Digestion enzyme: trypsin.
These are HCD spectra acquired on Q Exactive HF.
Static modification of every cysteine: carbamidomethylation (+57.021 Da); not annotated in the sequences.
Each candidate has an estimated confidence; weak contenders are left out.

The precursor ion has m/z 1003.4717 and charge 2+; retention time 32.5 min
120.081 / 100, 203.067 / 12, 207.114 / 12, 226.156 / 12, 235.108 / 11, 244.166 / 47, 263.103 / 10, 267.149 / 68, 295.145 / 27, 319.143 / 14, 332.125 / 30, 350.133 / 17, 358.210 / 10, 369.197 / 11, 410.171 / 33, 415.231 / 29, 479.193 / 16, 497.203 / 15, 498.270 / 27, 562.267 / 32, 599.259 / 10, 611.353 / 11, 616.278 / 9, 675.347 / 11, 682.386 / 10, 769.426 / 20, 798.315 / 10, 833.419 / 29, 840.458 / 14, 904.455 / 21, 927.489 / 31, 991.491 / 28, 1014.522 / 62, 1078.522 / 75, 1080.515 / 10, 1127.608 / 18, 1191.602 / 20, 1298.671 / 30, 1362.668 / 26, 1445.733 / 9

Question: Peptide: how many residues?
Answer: Number of residues: 19.

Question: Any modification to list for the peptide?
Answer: Yes; oxidation on M15.

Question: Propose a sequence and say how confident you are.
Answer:
- FFDSFGNLSSASAIM(ox)GNPK - 99%

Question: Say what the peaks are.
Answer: y2+ (244.17) | y3+ (358.21) | y4+ (415.23) | y5+ (562.27) | y6+ (675.35) | y8+ (833.42) | y9+ (904.46) | y10+ (991.49) | y11+ (1078.52) | y12+ (1191.60) | y14+ (1362.67) | b2+ (295.15) | b3+ (410.17) | b4+ (497.20) | y2-H2O+ (226.16) | y5-CH4SO+ (498.27) | y6-CH4SO+ (611.35) | y7-CH4SO+ (682.39) | y8-CH4SO+ (769.43) | y9-CH4SO+ (840.46) | y10-CH4SO+ (927.49) | y11-CH4SO+ (1014.52) | y12-CH4SO+ (1127.61) | y14-CH4SO+ (1298.67) | y15-CH4SO+ (1445.73) | b4-H2O+ (479.19) | b7-NH3+ (798.32) | a2+ (267.15) | internal DS (203.07) | internal SF-CO (207.11) | internal SF (235.11) | internal FD (263.10) | internal FGN (319.14) | internal FDS-H2O (332.13) | internal FDS (350.13) | Imm-F (120.08)

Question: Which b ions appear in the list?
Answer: b2, b3 and b4.

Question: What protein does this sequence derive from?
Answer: Hemoglobin subunit gamma-2 (HBG2, P69892), residues 42 to 60; it is shared, with other genes numbering 1.